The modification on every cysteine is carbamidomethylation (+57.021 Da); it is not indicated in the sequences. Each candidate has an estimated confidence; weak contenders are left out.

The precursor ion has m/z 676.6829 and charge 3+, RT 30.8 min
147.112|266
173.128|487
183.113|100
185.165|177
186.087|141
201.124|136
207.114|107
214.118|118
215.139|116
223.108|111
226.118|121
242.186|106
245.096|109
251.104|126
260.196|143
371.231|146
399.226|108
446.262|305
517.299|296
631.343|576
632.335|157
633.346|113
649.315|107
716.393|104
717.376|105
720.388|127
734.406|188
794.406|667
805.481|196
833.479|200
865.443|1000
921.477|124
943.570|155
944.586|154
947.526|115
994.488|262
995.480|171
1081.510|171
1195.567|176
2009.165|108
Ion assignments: 147.112 (y_1 +K) | 260.196 (y_2 +L) | 446.262 (y_4 +GE) | 517.299 (y_5 +A) | 631.343 (y_6 +N) | 794.406 (y_7 +Y) | 865.443 (y_8 +A) | 994.488 (y_9 +E) | 1081.510 (y_10 +S) | 1195.567 (y_11 +N) | 242.186 (b_2 +LK) | 371.231 (b_3 +E) | 734.406 (b_6 +ISY) | 833.479 (b_7 +V) | 947.526 (b_8 +N) | 716.393 (b_6-H2O) | 717.376 (b_6-NH3) | 805.481 (a_7) | 173.128 (int. IS-CO) | 183.113 (int. IS-H2O) | 186.087 (int. NA) | 201.124 (int. IS) | 214.118 (int. VN) | 223.108 (int. SY-CO) | 251.104 (int. SY)
Best candidate: LKEISYVNSEAYNAGELK, probability 0.99
Precursor error: +2.8 ppm; Share of listed intensity explained: 76%; Stretches of unproven order: L1-K2, I4-Y6, G15-E16

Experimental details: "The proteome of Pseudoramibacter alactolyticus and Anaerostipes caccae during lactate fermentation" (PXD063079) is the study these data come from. Organisms in this study: Anaerostipes caccae and Pseudoramibacter alactolyticus. Sample conditions: material: cells; time: mid-exponential phase. Protease: trypsin. Spectra from Q Exactive, fragmentation method HCD.